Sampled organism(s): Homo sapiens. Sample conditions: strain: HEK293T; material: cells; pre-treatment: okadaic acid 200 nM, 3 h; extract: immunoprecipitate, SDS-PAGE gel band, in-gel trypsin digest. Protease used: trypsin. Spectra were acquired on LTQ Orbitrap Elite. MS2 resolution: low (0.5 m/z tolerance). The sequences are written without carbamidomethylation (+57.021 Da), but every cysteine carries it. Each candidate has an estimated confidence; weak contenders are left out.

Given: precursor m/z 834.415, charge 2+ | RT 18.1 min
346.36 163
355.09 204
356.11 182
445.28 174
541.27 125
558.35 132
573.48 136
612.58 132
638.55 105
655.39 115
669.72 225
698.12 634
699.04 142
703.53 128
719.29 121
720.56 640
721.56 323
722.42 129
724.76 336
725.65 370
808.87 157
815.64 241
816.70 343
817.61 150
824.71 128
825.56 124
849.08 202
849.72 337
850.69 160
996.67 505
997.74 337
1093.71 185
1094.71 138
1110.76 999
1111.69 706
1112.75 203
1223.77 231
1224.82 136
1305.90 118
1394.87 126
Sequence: SDAGNLNFEFQVAKK - 0.99
Modifications: none; Monoisotopic mass: 1666.8315 Da; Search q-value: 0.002; Protein match: E3 SUMO-protein ligase RanBP2 (RANBP2, P49792); Neutral mass: 1666.815 Da; Order not fixed by the main ion series: S1-A3, Q11-V12, A13-K15
Ion assignments:
346.36	y3+
445.28	b5+
541.27	b6-NH3+
558.35	b6+
573.48	y5+
612.58	y10++
655.39	b7-NH3+
669.72	y11++
698.12	y12++
703.53	y6-NH3+
720.56	y6+
721.56	y6+ iso1
849.72	y7+
850.69	y7+ iso1
996.67	y8+
997.74	y8+ iso1
1093.71	y9-NH3+
1094.71	y9-NH3+ iso1
1110.76	y9+
1111.69	y9+ iso1
1223.77	y10+
1224.82	y10+ iso1
1394.87	y12+